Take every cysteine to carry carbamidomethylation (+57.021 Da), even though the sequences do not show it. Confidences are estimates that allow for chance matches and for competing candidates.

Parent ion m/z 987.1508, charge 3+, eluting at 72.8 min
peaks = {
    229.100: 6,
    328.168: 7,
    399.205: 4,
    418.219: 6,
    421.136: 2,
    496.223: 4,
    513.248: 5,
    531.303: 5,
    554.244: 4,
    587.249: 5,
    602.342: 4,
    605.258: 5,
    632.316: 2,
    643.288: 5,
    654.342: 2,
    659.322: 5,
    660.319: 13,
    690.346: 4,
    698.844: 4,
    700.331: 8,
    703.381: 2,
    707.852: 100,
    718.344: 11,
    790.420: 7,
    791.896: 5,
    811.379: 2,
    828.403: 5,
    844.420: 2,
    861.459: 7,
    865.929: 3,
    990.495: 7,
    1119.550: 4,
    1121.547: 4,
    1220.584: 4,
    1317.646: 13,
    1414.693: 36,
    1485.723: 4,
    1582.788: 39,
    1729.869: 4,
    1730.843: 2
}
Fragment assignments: no ion series assigned
Sequences that fit: no reliable match
Measured neutral mass: 2958.431 Da

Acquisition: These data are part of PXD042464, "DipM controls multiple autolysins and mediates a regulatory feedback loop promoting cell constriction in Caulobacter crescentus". The origin of the sample is Caulobacter vibrioides. Sample details: strain: NA1000 derivative; material: cells; extract: anti-FLAG co-immunoprecipitation after formaldehyde crosslinking. enzyme=trypsin. The fragmentation method was HCD, and the measurements were made on Q Exactive Plus.